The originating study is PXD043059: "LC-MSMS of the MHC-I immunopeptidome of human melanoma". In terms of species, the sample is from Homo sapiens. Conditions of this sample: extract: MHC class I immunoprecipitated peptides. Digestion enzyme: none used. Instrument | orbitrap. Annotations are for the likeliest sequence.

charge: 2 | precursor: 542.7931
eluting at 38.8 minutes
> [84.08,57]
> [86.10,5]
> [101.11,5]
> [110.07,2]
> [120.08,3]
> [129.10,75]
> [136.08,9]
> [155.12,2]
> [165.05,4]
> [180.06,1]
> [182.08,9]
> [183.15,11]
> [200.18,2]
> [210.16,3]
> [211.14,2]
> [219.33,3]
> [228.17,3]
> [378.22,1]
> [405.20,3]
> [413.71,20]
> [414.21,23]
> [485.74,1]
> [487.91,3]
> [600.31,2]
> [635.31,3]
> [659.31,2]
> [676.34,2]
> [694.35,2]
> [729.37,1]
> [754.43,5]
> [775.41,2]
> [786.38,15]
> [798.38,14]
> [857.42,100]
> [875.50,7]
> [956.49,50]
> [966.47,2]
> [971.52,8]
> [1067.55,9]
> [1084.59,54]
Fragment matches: 857.42: y7 | 84.08: Imm-K-17 | 956.49: y8 | 414.21: internal AGER | 786.38: y6 | 136.08: Imm-Y | 182.08: y1 | 101.11: a1 | 228.17: b2 | 210.16: b2-18 | 211.14: b2-17 | 600.31: y4 | 200.18: a2
ID: KVAGERYVY [0.99]
Modified residues: none
Formula: C50H77N13O14
Theoretical neutral mass: 1083.5713 Da
Error: +0.3 ppm
Matched intensity: 53%
Backbone bonds with an ion: 5 of 8
Neutral mass: 1083.572 Da